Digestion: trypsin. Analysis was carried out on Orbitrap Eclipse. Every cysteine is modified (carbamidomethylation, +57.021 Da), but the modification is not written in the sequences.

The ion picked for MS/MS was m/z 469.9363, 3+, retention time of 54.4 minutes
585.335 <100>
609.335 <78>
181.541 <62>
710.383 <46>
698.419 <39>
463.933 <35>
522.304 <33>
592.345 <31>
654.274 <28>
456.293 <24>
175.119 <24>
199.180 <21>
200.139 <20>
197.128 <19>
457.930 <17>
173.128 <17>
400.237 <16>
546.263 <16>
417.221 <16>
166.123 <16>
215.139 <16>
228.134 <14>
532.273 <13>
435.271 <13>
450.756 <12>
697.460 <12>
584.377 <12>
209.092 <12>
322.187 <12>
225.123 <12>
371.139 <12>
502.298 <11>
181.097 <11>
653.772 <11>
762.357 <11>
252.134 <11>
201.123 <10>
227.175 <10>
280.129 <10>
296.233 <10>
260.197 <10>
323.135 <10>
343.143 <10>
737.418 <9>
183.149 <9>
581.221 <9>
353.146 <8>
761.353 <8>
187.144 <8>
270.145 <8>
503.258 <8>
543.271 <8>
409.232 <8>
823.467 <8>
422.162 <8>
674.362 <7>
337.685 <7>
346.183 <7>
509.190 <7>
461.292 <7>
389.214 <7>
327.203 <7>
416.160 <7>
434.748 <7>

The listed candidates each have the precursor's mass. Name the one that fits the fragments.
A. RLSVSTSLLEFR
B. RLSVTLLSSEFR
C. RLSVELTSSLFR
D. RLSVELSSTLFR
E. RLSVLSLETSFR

RLSVELTSSLFR, listed as C.

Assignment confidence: confident, 99%
Labelled peaks:
  173.13 internal LS-CO
  175.12 y1
  187.14 internal LT-CO
  197.13 internal LT-H2O
  201.12 internal LS
  215.14 internal LT
  322.19 y2
  400.24 b7 2+
  434.75 b8-H2O 2+
  435.27 y3
  456.29 b4
  463.93 parent-H2O 3+
  522.30 y4
  585.34 b5
  609.34 y5
  698.42 b6
  710.38 y6
  823.47 y7
Looks chimeric with: NLVAFVSQEAGNR, charge 3, m/z 468.91; its peaks: b2 228.13, b3 327.20, y3 346.18, y4 417.22, y5 546.26, y7 761.35